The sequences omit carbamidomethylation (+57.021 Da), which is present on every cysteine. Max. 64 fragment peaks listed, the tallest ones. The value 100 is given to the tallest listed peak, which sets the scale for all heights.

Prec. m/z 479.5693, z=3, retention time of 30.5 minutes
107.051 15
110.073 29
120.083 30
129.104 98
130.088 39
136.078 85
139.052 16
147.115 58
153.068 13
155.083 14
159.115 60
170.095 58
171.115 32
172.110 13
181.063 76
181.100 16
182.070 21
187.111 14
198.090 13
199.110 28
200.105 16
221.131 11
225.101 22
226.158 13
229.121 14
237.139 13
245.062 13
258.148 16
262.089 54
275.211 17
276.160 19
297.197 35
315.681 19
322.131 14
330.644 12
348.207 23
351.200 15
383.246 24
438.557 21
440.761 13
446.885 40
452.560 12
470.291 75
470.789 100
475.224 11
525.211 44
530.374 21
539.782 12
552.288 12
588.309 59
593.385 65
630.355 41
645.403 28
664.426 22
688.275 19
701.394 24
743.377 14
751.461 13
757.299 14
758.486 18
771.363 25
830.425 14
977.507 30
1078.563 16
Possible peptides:
  NM[Oxidation]PTFEAPKEEK (prob. 99%)
Mods: oxidation on M2; Formula: C62H97N15O22S; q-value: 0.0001; Protein match: Tyrosine--tRNA ligase (tyrS, A0AAW9JQI6); Protein positions: 341-352; Taxon: Carnobacterium maltaromaticum; Neutral mass: 1435.686 Da; Residues the ladder does not order: N1-M2, F5-E6, P8-E10
Labelled peaks:
* 147.115 = y1
* 276.160 = y2
* 630.355 = y5
* 315.681 = y5^2
* 701.394 = y6
* 351.200 = y6^2
* 977.507 = y8
* 1078.563 = y9
* 539.782 = y9^2
* 588.309 = y10^2
* 262.089 = b2
* 129.104 = y1-H2O
* 130.088 = y1-NH3
* 258.148 = y2-H2O
* 198.090 = b2-CH4SO
* 245.062 = b2-NH3
* 297.197 = internal APK
* 475.224 = internal PTFE
* 120.083 = immonium F

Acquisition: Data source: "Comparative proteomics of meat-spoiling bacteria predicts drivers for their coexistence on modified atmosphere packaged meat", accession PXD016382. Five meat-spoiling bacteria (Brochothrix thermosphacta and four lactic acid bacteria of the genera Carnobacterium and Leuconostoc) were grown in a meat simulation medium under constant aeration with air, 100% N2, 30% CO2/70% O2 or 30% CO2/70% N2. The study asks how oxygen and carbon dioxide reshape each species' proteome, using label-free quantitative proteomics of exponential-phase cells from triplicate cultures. Recorded for this sample: material: bacterial cells; medium: meat simulation medium; time: exponential growth phase. Proteins were proteolysed with trypsin. Mass spectrometer Q Exactive HF-X, fragmentation HCD.